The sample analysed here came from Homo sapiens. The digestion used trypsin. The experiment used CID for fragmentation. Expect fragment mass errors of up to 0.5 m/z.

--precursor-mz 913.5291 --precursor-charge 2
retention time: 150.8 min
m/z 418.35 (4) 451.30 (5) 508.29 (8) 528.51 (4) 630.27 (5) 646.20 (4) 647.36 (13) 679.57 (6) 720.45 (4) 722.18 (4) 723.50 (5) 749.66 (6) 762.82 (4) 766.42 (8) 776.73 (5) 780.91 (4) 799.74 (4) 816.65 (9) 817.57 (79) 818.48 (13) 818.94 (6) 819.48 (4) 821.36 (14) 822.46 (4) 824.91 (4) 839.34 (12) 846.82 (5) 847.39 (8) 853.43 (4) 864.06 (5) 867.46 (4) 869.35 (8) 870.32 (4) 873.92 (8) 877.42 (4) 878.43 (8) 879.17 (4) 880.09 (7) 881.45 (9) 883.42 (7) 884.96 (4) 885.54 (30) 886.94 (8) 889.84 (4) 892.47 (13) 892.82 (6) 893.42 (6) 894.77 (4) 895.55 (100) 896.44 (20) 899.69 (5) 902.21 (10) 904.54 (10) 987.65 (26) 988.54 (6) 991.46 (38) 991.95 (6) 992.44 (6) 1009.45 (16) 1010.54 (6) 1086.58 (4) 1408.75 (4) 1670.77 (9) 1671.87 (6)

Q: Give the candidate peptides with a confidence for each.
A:
#1 YWFAATVAVPLVGK[TMTpro]: 99%

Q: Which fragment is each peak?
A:
  451.30 y1
  508.29 y2
  720.45 y4
  817.57 y5
  818.48 y5 isotope
  821.36 b7-H2O
  822.46 b7-H2O isotope
  839.34 b7
  892.47 b8-H2O
  904.54 parent-H2O 2+
  987.65 y7
  988.54 y7 isotope
  991.46 b9-H2O
  1009.45 b9
  1010.54 b9 isotope
  1086.58 y8

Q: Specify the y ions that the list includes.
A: y1, y2, y4, y5, y7 and y8.